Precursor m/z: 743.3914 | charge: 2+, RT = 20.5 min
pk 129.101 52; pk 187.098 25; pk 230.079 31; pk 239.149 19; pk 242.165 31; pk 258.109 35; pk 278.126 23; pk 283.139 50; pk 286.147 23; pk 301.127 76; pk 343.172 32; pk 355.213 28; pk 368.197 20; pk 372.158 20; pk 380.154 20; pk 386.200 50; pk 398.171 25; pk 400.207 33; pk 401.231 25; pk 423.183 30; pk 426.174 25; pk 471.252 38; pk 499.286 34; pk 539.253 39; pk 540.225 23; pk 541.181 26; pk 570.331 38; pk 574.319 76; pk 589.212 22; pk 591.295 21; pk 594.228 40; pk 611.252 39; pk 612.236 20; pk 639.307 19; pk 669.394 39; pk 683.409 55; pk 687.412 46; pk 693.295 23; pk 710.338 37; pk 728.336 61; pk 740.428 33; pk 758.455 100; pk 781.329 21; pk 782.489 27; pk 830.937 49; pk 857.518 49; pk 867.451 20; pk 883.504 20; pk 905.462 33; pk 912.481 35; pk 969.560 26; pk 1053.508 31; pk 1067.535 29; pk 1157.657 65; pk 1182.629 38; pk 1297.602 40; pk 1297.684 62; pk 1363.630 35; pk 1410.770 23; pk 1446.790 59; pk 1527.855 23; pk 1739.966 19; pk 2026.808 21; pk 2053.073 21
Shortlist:
1. GDGVNDAVALKAADIG (near certain)
Calculated mass: 1484.7471 Da; Error: +14.2 ppm; Share of listed intensity explained: 42%; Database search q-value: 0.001; Protein: Calcium-transporting ATPase type 2C member 1 (ATP2C1, P98194); Taxon: Homo sapiens; Precursor neutral mass: 1484.768 Da
Marked peaks:
pk 129.101 52 "?"; pk 187.098 25 "?"; pk 230.079 31 "b(3)"; pk 239.149 19 "?"; pk 242.165 31 "?"; pk 258.109 35 "int. AAD"; pk 278.126 23 "?"; pk 283.139 50 "?"; pk 286.147 23 "y(3)-H2O"; pk 301.127 76 "?"; pk 343.172 32 "?"; pk 355.213 28 "?"; pk 368.197 20 "?"; pk 372.158 20 "?"; pk 380.154 20 "?"; pk 386.200 50 "?"; pk 398.171 25 "?"; pk 400.207 33 "?"; pk 401.231 25 "?"; pk 423.183 30 "?"; pk 426.174 25 "b(5)-NH3"; pk 471.252 38 "?"; pk 499.286 34 "?"; pk 539.253 39 "?"; pk 540.225 23 "b(6)-H2O"; pk 541.181 26 "b(6)-NH3"; pk 570.331 38 "y(12)-H2O++"; pk 574.319 76 "y(6)"; pk 589.212 22 "?"; pk 591.295 21 "?"; pk 594.228 40 "?"; pk 611.252 39 "b(7)-H2O"; pk 612.236 20 "b(7)-NH3"; pk 639.307 19 "?"; pk 669.394 39 "y(7)-H2O"; pk 683.409 55 "?"; pk 687.412 46 "y(7)"; pk 693.295 23 "?"; pk 710.338 37 "b(8)-H2O"; pk 728.336 61 "b(8)"; pk 740.428 33 "y(8)-H2O"; pk 758.455 100 "y(8)"; pk 781.329 21 "b(9)-H2O"; pk 782.489 27 "?"; pk 830.937 49 "?"; pk 857.518 49 "y(9)"; pk 867.451 20 "?"; pk 883.504 20 "?"; pk 905.462 33 "?"; pk 912.481 35 "b(10)"; pk 969.560 26 "?"; pk 1053.508 31 "?"; pk 1067.535 29 "?"; pk 1157.657 65 "y(12)"; pk 1182.629 38 "b(13)"; pk 1297.602 40 "?"; pk 1297.684 62 "b(14)"; pk 1363.630 35 "?"; pk 1410.770 23 "b(15)"; pk 1446.790 59 "?"; pk 1527.855 23 "?"; pk 1739.966 19 "?"; pk 2026.808 21 "?"; pk 2053.073 21 "?"

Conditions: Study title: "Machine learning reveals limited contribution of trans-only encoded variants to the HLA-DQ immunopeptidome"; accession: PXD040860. The biological source of the sample is Homo sapiens. Recorded for this sample: run type: fraction series; strain: IHW09075; material: HLA-homozygous B lymphoblastoid cells; medium: RPMI with 15% fetal bovine serum and sodium pyruvate; extract: HLA-DQ-bound peptides (SPVL3 antibody affinity eluate); fraction: RP-HPLC fraction 20. Protease digestion: not performed. Instrument for these spectra: TripleTOF 5600.